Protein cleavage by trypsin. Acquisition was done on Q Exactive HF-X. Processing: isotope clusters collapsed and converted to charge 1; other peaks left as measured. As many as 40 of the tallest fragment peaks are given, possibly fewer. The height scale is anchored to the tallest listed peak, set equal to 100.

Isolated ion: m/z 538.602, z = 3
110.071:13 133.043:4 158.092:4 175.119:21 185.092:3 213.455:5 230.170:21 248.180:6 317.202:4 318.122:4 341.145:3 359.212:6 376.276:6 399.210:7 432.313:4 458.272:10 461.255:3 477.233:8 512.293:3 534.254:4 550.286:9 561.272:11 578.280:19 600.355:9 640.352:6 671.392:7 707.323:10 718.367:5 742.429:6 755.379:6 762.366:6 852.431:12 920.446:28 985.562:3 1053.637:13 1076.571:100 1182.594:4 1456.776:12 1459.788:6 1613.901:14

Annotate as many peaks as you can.
immonium H 110.07, immonium C(cam) 133.04, y1-NH3+ 158.09, y1+ 175.12, whole tag 230.17, b1+ 317.20, int. PDQ 341.15, y3+ 399.21, b2+ 477.23, y4+ 512.29, a3+ 550.29, b3+ 578.28, y5+ 640.35, y6+ 755.38, b5+ 762.37, y7+ 852.43

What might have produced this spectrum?
- [TMT6plex]-SC[Carbamidomethyl]TPSPDQISHR (99%)

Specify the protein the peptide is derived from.
Zinc finger CCCH-type antiviral protein 1 (ZC3HAV1, Q7Z2W4), residues 271 to 282.

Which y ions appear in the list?
y1, y3, y4, y5, y6 and y7.

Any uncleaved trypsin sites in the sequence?
No missed cleavages.

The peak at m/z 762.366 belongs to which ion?
The ion at m/z 762.366 is b5+, corresponding to the first 5 residues (SCTPS), charge 1+.